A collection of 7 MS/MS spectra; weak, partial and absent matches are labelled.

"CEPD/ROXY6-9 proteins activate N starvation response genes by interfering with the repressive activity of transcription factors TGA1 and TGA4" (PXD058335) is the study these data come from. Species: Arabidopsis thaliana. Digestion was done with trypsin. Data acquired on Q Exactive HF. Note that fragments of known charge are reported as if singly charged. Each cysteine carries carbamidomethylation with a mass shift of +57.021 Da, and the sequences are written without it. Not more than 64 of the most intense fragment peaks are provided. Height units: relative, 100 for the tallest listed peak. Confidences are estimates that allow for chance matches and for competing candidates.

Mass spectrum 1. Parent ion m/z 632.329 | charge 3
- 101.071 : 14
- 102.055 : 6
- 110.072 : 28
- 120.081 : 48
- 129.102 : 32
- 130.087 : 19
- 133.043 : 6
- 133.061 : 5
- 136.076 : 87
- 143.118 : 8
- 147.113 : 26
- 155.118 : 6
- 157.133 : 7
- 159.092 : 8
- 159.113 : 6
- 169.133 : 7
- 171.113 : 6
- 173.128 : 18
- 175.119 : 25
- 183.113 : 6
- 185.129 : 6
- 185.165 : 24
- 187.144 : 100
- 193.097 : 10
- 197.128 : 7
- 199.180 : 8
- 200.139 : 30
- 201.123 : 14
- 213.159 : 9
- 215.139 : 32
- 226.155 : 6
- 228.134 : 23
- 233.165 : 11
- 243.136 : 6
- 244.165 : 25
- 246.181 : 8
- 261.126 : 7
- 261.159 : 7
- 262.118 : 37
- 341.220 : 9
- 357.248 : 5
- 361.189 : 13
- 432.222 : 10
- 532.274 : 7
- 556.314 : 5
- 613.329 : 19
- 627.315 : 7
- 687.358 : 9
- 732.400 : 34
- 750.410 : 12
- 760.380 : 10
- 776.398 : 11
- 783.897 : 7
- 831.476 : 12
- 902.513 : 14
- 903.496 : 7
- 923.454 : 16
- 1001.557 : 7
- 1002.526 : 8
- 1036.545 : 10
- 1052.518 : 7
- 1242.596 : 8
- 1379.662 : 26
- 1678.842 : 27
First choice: TLLSVHDDYVQNYVVK via the M+2 peak
Certainty: 90%
Not ruled out: none
Backbone bonds with an ion: 7 of 15 | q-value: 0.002
Annotated peaks: 147.113 = y1, 246.181 = y2, 173.128 = y3^2, 750.410 = y6, 1242.596 = y10, 1379.662 = y11, 1678.842 = y14, 215.139 = b2, 129.102 = y1-H2O, 130.087 = y1-NH3, 197.128 = b2-H2O, 627.315 = b11-H2O^2, 187.144 = a2, 183.113 = internal LS-H2O, 200.139 = internal VQ-CO, 201.123 = internal LS, 228.134 = internal VQ, 101.071 = imm(Q), 110.072 = imm(H), 136.076 = imm(Y)

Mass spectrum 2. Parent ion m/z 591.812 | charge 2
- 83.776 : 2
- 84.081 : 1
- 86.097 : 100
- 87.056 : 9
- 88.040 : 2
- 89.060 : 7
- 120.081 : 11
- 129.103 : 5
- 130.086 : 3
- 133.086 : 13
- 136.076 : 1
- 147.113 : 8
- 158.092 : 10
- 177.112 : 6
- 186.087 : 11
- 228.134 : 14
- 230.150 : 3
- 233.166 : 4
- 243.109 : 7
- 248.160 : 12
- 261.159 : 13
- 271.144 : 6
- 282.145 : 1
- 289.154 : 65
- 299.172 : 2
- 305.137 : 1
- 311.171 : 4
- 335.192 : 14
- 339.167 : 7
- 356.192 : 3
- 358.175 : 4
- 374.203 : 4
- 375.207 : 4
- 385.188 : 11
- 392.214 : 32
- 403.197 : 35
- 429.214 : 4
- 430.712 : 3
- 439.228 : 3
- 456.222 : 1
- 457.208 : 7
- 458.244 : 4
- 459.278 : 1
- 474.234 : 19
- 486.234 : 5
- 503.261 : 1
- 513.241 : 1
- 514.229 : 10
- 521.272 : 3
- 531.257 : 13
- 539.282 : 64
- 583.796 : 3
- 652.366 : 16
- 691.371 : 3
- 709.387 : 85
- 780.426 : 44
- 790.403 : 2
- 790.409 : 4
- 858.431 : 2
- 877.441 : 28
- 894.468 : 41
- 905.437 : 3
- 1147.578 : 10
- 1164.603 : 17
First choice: [Formyl]-FLNAGIFGSTK
Certainty: 65%
Not ruled out: none
Annotated peaks: 147.113 = y1, 248.160 = y2, 335.192 = y3, 392.214 = y4, 539.282 = y5, 652.366 = y6, 709.387 = y7, 780.426 = y8, 894.468 = y9, 289.154 = b2, 403.197 = b3, 474.234 = b4, 531.257 = b5, 129.103 = y1-H2O, 130.086 = y1-NH3, 230.150 = y2-H2O, 374.203 = y4-H2O, 521.272 = y5-H2O, 691.371 = y7-H2O, 877.441 = y9-NH3, 439.228 = y9-NH3^2, 271.144 = b2-H2O, 385.188 = b3-H2O, 456.222 = b4-H2O, 457.208 = b4-NH3, 513.241 = b5-H2O, 514.229 = b5-NH3, 261.159 = a2, 375.207 = a3, 503.261 = a5, 158.092 = internal NA-CO, 186.087 = internal NA, 228.134 = internal LN, 243.109 = internal NAG, 299.172 = internal LNA, 356.192 = internal LNAG, 84.081 = imm(K-NH3), 86.097 = imm(L/I), 87.056 = imm(N), 120.081 = imm(F)

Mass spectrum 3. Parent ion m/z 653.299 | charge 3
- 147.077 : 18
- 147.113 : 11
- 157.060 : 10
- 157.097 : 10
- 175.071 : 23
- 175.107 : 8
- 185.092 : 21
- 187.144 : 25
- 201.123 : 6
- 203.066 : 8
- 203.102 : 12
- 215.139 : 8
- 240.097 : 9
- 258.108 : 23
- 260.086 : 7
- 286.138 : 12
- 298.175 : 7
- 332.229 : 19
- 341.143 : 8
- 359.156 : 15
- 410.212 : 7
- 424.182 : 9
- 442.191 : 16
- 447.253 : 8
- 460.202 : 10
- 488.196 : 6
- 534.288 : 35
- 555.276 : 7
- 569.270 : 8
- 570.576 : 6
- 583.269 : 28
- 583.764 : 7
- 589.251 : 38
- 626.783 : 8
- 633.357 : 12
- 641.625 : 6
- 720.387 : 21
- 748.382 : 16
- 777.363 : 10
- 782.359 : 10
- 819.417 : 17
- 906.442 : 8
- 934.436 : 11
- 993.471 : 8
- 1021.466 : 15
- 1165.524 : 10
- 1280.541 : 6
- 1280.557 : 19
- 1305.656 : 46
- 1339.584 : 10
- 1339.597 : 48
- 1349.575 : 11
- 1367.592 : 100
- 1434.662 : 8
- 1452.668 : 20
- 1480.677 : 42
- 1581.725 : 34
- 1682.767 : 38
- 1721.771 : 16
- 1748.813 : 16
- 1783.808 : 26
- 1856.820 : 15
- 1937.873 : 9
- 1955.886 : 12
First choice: SSTTTISDGSSDAS[Formyl]VSDGKK
Certainty: 85%
Not ruled out: none
Backbone bonds with an ion: 16 of 19 | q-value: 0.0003
Annotated peaks: 147.113 = y1, 332.229 = y3, 447.253 = y4, 534.288 = y5, 633.357 = y6, 748.382 = y7, 819.417 = y8, 410.212 = y8^2, 934.436 = y9, 1021.466 = y10, 1165.524 = y12, 583.269 = y12^2, 1280.557 = y13, 1367.592 = y14, 1480.677 = y15, 1581.725 = y16, 1682.767 = y17, 1783.808 = y18, 175.071 = b2, 1349.575 = y14-H2O, 782.359 = y16-H2O^2, 157.060 = b2-H2O, 258.108 = b3-H2O, 359.156 = b4-H2O, 460.202 = b5-H2O, 147.077 = a2, 175.107 = internal TT-CO, 185.092 = internal TT-H2O, 187.144 = internal TI-CO, 201.123 = internal IS, 203.066 = internal SD, 203.102 = internal TT, 215.139 = internal TI, 260.086 = internal SDG, 286.138 = internal AS[Formyl]V

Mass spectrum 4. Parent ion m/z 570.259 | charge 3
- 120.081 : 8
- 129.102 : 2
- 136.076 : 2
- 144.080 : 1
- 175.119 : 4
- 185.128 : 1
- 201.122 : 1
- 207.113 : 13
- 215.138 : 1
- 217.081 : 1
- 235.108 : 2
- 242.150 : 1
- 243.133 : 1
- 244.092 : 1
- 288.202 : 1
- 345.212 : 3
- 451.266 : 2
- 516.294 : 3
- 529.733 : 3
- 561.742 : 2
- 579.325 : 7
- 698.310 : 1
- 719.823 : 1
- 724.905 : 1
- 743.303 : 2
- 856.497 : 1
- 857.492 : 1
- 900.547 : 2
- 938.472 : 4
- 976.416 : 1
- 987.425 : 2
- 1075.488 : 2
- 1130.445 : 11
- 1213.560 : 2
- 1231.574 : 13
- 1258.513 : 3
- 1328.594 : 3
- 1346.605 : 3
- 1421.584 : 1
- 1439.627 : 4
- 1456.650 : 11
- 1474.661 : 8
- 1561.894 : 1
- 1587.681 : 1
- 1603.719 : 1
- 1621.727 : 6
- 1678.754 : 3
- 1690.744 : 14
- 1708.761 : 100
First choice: SFQDGVVPFDQYLR + a calcium ion in place of two protons (+37.947 Da) (site open)
Certainty: 90%
Not ruled out: none
Source protein: Protein ELC (ELC, Q9LHG8)
Annotated peaks: 175.119 = y1, 288.202 = y2, 451.266 = y3, 579.325 = y4, 976.416 = y7, 1075.488 = y8, 1231.574 = y10, 1346.605 = y11, 1474.661 = y12, 1621.727 = y13, 235.108 = b2, 1130.445 = b10, 1258.513 = b11, 529.733 = y8-NH3^2, 1213.560 = y10-H2O, 1328.594 = y11-H2O, 1456.650 = y12-H2O, 1603.719 = y13-H2O, 207.113 = a2, 1708.761 = precursor, 244.092 = internal QD, 120.081 = imm(F), 136.076 = imm(Y)

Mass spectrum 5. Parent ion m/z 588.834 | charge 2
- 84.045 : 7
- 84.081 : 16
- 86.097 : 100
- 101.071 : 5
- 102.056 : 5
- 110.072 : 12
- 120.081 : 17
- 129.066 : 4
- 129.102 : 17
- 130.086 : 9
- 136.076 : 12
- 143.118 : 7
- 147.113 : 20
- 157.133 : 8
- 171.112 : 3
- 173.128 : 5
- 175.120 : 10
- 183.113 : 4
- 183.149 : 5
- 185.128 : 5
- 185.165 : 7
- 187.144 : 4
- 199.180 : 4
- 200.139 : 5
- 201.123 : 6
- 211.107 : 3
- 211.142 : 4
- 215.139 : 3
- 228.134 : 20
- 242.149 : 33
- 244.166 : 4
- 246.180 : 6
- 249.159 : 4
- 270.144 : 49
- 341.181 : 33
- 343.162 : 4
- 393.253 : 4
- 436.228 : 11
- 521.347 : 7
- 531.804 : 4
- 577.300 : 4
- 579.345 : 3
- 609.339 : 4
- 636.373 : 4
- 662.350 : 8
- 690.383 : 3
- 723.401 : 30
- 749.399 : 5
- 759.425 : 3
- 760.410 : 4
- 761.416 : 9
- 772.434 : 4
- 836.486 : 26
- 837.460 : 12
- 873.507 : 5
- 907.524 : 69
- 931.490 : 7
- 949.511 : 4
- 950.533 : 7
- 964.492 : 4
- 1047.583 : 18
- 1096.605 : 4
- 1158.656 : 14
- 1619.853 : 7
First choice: [Formyl]-AGIALSDKFVK
Certainty: 60%
Not ruled out: none
Annotated peaks: 147.113 = y1, 246.180 = y2, 393.253 = y3, 521.347 = y4, 636.373 = y5, 723.401 = y6, 836.486 = y7, 907.524 = y8, 270.144 = b3, 341.181 = b4, 931.490 = b9, 129.102 = y1-H2O, 130.086 = y1-NH3, 129.066 = a2, 242.149 = a3, 143.118 = internal GI-CO, 157.133 = internal IA-CO, 171.112 = internal GI, 173.128 = internal LS-CO, 183.113 = internal LS-H2O, 185.128 = internal IA, 201.123 = internal LS, 84.081 = imm(K-NH3), 86.097 = imm(L/I), 120.081 = imm(F)

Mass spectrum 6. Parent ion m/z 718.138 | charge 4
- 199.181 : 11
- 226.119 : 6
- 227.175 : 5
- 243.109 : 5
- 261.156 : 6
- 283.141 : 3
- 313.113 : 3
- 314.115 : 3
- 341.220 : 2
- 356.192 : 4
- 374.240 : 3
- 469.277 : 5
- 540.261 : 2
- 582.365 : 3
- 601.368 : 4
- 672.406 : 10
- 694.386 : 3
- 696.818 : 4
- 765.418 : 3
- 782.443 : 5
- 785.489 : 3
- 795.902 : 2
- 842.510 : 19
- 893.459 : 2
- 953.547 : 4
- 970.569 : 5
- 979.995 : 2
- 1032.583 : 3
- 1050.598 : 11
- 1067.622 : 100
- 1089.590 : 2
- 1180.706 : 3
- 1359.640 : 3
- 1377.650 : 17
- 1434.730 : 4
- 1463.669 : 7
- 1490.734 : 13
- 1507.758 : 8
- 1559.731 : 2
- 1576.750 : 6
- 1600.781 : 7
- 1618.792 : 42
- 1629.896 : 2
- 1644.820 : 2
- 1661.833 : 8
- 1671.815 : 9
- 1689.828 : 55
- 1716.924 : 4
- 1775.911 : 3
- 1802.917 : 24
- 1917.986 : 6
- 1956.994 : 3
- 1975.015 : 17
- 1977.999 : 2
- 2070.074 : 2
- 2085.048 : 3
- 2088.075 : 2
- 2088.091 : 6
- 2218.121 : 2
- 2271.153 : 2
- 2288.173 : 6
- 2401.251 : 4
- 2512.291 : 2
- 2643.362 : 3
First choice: LLNQLAEIGNSSDLQALPQGLANLLNK with a sodium ion in place of a proton (+21.982 Da); the site is not settled
Certainty: 90%
Not ruled out: none
Annotated peaks: 261.156 = y2, 374.240 = y3, 601.368 = y5, 672.406 = y6, 785.489 = y7, 842.510 = y8, 970.569 = y9, 1067.622 = y10, 1180.706 = y11, 1629.896 = y15, 1716.924 = y16, 1917.986 = y18, 1975.015 = y19, 2088.091 = y20, 2288.173 = y22, 2401.251 = y23, 2643.362 = y25, 227.175 = b2, 341.220 = b3, 469.277 = b4, 582.365 = b5, 782.443 = b7, 1377.650 = b13, 1490.734 = b14, 1618.792 = b15, 1689.828 = b16, 1802.917 = b17, 2085.048 = b20, 953.547 = y9-NH3, 1050.598 = y10-NH3, 1956.994 = y19-H2O, 2070.074 = y20-H2O, 2271.153 = y22-NH3, 2512.291 = y24-NH3, 765.418 = b7-NH3, 1359.640 = b13-H2O, 1600.781 = b15-H2O, 1671.815 = b16-H2O, 199.181 = a2, 226.119 = internal PQ, 243.109 = internal NQ, 283.141 = internal PQG, 356.192 = internal LNQ

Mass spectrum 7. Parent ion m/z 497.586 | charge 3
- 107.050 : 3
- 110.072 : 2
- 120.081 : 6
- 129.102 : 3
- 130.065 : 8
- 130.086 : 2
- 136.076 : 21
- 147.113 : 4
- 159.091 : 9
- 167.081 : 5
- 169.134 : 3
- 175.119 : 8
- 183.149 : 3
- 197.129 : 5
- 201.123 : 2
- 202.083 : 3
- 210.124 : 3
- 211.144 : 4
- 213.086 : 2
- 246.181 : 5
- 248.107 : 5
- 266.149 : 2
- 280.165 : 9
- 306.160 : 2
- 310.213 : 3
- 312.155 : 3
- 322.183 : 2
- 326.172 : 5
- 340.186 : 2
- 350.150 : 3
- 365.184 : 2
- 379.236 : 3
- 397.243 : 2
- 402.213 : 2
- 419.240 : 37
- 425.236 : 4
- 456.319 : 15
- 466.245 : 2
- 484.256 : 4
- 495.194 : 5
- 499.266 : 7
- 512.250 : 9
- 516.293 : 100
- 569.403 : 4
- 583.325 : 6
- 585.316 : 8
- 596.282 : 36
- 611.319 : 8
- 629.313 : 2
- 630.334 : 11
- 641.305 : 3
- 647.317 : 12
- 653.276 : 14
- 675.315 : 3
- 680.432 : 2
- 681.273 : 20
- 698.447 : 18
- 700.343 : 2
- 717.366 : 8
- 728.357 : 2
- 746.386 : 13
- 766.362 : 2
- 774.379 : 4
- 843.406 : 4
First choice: VPS[Formyl]IWYSNPPFR
Certainty: 40%
Not ruled out: [Formyl]-VPSIWYSNPPFR (35%)
Annotated peaks, taking the likeliest candidate: 175.119 = y1, 322.183 = y2, 419.240 = y3, 210.124 = y3^2, 516.293 = y4, 630.334 = y5, 717.366 = y6, 197.129 = b2, 312.155 = b3, 425.236 = b4, 611.319 = b5, 774.379 = b6, 402.213 = y3-NH3, 499.266 = y4-NH3, 700.343 = y6-NH3, 843.406 = b7-H2O, 169.134 = a2, 397.243 = a4, 583.325 = a5, 746.386 = a6, 202.083 = internal SN, 213.086 = internal PS[Formyl], 326.172 = internal PS[Formyl]I, 350.150 = internal WY, 512.250 = internal PS[Formyl]IW, 675.315 = internal PS[Formyl]IWY, 120.081 = imm(F), 136.076 = imm(Y), 159.091 = imm(W)